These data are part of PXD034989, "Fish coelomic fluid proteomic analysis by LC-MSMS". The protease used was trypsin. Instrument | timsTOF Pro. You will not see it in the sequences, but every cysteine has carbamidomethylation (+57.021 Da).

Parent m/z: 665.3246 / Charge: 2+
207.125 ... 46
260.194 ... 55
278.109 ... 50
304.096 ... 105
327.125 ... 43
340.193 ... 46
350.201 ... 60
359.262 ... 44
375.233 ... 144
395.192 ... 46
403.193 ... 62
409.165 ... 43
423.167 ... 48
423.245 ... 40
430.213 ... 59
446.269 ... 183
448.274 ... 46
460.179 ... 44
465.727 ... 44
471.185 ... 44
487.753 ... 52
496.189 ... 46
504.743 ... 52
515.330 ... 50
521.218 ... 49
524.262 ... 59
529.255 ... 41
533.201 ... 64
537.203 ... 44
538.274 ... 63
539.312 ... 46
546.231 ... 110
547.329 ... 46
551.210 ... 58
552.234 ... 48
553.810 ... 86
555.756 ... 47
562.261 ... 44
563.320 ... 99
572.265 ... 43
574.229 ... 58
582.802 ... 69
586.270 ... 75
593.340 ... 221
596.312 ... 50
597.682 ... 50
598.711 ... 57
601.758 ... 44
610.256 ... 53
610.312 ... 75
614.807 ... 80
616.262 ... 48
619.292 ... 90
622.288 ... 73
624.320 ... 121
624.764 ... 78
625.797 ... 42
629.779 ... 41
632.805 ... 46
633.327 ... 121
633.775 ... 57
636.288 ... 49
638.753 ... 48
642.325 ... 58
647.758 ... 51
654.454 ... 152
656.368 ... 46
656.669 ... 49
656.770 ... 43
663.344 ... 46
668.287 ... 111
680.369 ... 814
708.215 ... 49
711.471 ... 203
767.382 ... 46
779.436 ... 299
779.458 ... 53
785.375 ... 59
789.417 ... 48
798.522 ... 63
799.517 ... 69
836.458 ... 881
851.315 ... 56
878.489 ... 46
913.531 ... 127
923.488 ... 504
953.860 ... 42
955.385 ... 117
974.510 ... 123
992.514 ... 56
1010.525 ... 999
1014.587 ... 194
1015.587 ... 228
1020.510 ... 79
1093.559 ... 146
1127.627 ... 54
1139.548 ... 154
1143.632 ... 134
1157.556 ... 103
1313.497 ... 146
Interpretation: TAM[Oxidation]SSGVSFASLR
Confidence in the match: 0.99
Chemical formula: C55H92N16O20S; Theoretical neutral mass: 1328.6395 Da; Precursor mass error: -3.6 ppm; Explained intensity: 46%; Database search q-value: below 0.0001; Observed mass: 1328.635 Da
Assigned peaks:
375.233 y_3
446.269 y_4
533.201 b_6-18
551.210 b_6
593.340 y_5
633.327 precursor-64(2+)
663.344 y_6-17
680.369 y_6
779.436 y_7
836.458 y_8
923.488 y_9
992.514 y_10-18
1010.525 y_10
1093.559 y_11-64
1139.548 y_11-18
1157.556 y_11